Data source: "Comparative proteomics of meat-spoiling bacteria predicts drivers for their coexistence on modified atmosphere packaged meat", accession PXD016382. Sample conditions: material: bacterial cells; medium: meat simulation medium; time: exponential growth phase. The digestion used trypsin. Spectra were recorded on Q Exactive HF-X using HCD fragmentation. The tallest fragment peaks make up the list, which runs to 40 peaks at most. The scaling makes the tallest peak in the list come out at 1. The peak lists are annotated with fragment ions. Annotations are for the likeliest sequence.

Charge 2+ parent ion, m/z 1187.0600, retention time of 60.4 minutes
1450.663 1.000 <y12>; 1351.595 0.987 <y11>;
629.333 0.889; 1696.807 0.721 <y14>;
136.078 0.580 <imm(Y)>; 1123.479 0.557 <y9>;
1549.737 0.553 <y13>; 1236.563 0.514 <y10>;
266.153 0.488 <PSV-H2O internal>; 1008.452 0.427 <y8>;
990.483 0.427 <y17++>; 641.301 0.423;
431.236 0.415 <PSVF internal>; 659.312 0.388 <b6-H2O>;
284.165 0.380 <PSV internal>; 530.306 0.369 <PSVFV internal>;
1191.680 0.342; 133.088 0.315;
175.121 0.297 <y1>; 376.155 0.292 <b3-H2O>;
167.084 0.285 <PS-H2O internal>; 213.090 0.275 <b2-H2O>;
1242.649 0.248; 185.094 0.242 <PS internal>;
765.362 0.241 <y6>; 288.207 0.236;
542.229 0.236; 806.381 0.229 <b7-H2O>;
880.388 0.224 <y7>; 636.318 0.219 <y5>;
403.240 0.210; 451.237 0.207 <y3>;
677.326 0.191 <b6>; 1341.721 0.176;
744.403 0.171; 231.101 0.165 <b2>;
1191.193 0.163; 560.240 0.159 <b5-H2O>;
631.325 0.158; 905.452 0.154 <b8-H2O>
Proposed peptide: ETYPSVFVVDLDQDENAFER
Certainty: near certain, 99%
Next best: none in contention
Mods: none; Theoretical neutral mass: 2372.0808 Da; Mass error: +10.4 ppm; Bond coverage: 14 of 19; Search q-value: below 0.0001; Measured neutral mass: 2372.105 Da